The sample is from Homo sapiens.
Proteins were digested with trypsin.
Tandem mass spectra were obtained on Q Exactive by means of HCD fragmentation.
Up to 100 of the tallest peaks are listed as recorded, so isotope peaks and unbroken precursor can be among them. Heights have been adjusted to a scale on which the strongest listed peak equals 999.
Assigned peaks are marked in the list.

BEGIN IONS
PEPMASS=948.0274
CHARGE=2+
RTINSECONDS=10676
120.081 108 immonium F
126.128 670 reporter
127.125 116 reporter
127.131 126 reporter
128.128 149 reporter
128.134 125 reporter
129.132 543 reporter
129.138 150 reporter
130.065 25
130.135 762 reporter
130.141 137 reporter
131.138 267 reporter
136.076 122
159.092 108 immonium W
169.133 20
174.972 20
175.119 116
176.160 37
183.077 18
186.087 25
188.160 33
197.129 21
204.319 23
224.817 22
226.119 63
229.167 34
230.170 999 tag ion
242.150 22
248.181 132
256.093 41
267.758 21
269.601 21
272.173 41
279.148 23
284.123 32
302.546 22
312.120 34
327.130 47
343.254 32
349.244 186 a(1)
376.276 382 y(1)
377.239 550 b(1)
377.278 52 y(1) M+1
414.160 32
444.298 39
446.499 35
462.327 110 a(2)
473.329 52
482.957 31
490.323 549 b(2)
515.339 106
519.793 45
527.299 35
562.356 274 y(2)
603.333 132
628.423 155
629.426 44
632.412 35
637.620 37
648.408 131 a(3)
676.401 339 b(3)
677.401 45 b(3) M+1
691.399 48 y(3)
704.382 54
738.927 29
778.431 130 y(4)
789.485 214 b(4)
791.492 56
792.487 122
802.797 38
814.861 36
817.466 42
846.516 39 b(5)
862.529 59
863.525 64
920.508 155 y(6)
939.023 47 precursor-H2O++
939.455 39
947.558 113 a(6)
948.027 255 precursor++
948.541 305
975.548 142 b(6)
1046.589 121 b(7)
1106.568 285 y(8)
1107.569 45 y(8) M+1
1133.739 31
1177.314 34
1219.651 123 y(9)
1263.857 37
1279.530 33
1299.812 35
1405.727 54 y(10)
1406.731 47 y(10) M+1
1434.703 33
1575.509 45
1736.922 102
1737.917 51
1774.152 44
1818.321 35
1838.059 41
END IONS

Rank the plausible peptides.
[TMT6plex]-FLWLGEAASEWK[TMT6plex] (confidence 99%)